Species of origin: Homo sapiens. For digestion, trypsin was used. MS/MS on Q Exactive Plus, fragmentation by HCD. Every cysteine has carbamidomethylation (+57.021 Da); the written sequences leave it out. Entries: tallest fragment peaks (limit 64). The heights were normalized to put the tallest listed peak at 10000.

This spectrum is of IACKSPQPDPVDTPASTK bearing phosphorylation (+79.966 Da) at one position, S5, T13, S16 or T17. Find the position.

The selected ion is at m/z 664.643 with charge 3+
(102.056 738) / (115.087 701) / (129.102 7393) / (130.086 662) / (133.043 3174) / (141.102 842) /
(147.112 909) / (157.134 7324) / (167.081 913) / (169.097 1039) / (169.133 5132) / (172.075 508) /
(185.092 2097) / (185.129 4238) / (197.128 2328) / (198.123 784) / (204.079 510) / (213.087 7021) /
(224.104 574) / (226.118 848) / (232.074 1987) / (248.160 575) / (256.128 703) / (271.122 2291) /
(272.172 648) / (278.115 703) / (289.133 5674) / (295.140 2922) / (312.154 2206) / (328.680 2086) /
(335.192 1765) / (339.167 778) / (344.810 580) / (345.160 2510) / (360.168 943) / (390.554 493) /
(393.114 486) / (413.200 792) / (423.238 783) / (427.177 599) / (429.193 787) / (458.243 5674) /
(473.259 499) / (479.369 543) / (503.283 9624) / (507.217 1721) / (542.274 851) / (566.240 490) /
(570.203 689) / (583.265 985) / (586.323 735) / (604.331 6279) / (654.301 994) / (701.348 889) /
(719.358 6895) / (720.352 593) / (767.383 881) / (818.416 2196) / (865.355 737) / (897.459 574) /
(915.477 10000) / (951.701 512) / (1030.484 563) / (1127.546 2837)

Localized to S5: IACKS[+79.9663]PQPDPVDTPASTK. Looking at y6 at 604.331, y7 at 719.358 and y9 at 915.477, the match is with S5, not with T13. A modification at S5 accounts for y5 at 503.283, y7 at 719.358 and y9 at 915.477, whereas one at S16 does not. y5 at 503.283, y7 at 719.358 and y9 at 915.477 can be explained by S5 but not by T17.

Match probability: 0.99
Interpreted peaks: 129.102 y1-H2O | 130.086 y1-NH3 | 133.043 imm C(cam) | 141.102 internal PA-CO | 147.112 y1 | 157.134 a2 | 169.097 internal PA | 169.133 internal PV-CO | 185.092 internal PD-CO | 185.129 b2 | 197.128 internal PV | 198.123 internal PQ-CO | 204.079 internal AC-CO | 213.087 internal PD | 226.118 internal PQ | 232.074 internal AC | 248.160 y2 | 256.128 internal PAS | 289.133 internal CK | 312.154 internal DPV | 335.192 y3 | 345.160 b3 | 360.168 internal ACK | 393.114 internal S[+79.9663]PQ | 413.200 internal PVDT | 458.243 y9++ | 473.259 b4 | 503.283 y5 | 542.274 b5-H3PO4 | 586.323 y6-H2O | 604.331 y6 | 701.348 y7-H2O | 719.358 y7 | 767.383 b7-H3PO4 | 818.416 y8 | 865.355 b7 | 897.459 y9-H2O | 915.477 y9 | 1127.546 y11